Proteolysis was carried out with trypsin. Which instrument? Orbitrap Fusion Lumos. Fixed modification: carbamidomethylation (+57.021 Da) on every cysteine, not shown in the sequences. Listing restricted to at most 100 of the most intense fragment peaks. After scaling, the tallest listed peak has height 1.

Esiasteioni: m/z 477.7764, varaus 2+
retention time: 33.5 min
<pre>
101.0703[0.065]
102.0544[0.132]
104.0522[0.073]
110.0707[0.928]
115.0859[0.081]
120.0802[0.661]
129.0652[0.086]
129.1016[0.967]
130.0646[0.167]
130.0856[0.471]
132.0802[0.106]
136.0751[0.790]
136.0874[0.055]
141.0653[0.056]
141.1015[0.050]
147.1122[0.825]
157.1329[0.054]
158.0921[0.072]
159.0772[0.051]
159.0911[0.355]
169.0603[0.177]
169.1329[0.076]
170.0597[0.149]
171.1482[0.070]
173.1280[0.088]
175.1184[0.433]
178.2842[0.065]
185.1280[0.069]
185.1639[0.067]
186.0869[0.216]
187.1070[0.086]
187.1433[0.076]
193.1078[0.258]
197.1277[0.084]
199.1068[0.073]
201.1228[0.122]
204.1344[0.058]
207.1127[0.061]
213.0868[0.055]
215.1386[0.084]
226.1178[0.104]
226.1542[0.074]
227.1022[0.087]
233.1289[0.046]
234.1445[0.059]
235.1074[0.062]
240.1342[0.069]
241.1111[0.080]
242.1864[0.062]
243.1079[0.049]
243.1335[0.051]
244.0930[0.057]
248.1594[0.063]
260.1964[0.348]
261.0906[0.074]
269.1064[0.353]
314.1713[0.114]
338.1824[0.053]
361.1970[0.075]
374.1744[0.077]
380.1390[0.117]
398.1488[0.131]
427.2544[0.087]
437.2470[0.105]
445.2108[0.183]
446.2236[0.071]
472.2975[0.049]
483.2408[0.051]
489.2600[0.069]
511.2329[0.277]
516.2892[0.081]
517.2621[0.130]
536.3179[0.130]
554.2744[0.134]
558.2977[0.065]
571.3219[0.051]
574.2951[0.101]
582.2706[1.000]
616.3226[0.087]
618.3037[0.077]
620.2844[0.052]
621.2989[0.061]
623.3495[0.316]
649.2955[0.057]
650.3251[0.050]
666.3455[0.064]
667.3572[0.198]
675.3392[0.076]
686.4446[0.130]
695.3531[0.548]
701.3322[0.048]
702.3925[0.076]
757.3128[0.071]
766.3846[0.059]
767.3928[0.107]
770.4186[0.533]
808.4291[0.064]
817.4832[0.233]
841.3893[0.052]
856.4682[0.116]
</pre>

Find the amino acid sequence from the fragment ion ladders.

The 2+ precursor ion, m/z 477.7764, has neutral mass 953.538 Da.

Starting from water plus a proton (19.018), the y series reads from the C-terminus:
y1 147.1122: +128.0944 = K
y2 260.1964: +113.0842 = L/I
y? 686.4446: +426.2482 = a gap (residues unknown)
y? 817.4832: +131.0386 = M
From the last y ion up to MH+: 137.06 = H

Reading the b ions from the N-terminus, with a proton (1.007) as the start:
b2 269.1064: +268.0991 = a gap consistent with H + M
b3 398.1488: +129.0424 = E
b4 511.2329: +113.0841 = L/I
b5 582.2706: +71.0377 = A
b6 695.3531: +113.0825 = L/I
From the last b ion to the whole peptide (MH+ - H2O): 241.18 = a gap consistent with K + L/I

The spectrum is assigned to HMELAIIK, calculated mass 953.537 Da. The steps do not tell L from I, so the letters chosen there are not shown by the ladders.

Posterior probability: 99%
What each peak is:
582.2706: b5+
129.1016: y1-H2O+
110.0707: H immonium
147.1122: y1+
695.3531: b6+
130.0856: y1-NH3+
269.1064: b2+
260.1964: y2+
511.2329: b4+
817.4832: y7+
667.3572: a6+
445.2108: internal MELA
554.2744: a5+
102.0544: E immonium
398.1488: b3+
686.4446: y6+
380.1390: b3-H2O+
314.1713: internal ELA
427.2544: internal ELAI
241.1111: a2+
374.1744: internal MEL
104.0522: M immonium
242.1864: y2-H2O+
483.2408: a4+